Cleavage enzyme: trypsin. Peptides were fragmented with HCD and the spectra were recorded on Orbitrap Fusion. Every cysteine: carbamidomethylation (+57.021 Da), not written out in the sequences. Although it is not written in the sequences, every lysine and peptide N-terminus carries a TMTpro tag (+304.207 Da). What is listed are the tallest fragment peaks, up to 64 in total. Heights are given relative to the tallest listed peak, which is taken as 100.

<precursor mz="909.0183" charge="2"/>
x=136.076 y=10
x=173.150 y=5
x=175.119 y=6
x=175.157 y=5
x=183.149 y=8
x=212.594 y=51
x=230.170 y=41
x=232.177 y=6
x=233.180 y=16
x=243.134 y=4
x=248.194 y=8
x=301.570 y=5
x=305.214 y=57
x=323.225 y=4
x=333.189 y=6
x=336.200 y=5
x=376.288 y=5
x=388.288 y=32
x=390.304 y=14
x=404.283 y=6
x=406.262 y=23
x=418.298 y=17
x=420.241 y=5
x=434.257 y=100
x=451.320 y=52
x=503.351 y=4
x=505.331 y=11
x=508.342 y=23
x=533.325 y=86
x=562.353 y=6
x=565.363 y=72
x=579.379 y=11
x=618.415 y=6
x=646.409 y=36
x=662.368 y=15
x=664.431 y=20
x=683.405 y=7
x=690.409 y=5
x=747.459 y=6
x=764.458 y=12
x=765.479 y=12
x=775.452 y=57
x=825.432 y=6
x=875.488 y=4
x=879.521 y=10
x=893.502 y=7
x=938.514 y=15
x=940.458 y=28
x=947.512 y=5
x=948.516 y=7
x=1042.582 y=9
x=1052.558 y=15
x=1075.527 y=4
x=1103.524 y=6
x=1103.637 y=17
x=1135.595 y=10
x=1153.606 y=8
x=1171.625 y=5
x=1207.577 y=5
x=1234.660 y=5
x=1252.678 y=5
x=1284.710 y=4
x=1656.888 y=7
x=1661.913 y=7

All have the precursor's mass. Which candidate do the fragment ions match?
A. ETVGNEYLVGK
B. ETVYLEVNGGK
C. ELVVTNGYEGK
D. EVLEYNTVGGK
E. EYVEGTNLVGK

Selected: D, EVLEYNTVGGK.

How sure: confident
Ions assigned:
* 136.076 = imm Y
* 243.134 = internal LE
* 305.214 = intact tag
* 406.262 = a1+
* 434.257 = b1+
* 451.320 = y1+
* 505.331 = a2+
* 508.342 = y2+
* 533.325 = b2+
* 565.363 = y3+
* 618.415 = a3+
* 646.409 = b3+
* 664.431 = y4+
* 747.459 = a4+
* 765.479 = y5+
* 775.452 = b4+
* 879.521 = y6+
* 938.514 = b5+
* 1042.582 = y7+
* 1052.558 = b6+
* 1135.595 = b7-H2O+
* 1153.606 = b7+
* 1171.625 = y8+
* 1234.660 = b8-H2O+
* 1252.678 = b8+
* 1284.710 = y9+